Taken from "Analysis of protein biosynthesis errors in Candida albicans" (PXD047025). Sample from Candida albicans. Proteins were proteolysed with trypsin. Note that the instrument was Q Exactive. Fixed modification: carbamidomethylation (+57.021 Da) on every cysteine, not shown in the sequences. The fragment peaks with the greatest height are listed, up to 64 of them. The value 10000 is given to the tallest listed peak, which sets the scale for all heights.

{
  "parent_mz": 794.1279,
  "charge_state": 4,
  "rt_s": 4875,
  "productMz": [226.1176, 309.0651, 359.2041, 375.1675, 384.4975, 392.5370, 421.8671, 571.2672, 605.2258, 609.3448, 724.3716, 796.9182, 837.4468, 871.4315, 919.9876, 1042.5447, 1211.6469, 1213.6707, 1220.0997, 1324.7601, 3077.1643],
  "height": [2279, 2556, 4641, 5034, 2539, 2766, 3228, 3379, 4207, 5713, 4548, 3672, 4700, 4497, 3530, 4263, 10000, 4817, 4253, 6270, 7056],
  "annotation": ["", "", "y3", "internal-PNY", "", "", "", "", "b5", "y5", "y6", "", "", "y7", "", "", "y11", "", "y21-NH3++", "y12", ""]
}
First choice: DDPNYIQEFSEYPNHIGLGLFDIHSPR, probable
Formula: C144H205N37O45
Precursor error: -2.1 ppm
Share of listed intensity explained: 52%
Backbone bonds with an ion: 7 of 26
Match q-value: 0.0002
Order not shown by the fragments: D1-Y5, I6-H15, G17-L20, I23-H24, S25-R27